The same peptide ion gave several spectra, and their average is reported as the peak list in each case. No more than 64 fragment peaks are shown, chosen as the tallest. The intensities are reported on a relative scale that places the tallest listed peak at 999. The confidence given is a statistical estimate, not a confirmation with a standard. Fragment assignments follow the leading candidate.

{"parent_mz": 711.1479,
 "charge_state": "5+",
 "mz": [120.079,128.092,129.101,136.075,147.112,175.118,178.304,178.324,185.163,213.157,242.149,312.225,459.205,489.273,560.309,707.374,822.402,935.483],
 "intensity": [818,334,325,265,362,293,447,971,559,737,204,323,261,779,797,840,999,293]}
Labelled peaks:
ion	m/z
imm F	120.079
y1	175.118
a2	185.163
b2	213.157
b3	312.225
y4	489.273
y5	560.309
y6	707.374
y7	822.402
y8	935.483
Hits:
1. LVVLGGPAM(+15.99)NIGLGGGAASSM(+15.99)ASGQSDADLDFASVQR (tentative, 60%)

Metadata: Organism of origin: Escherichia coli. The spectra were recorded with HCD fragmentation.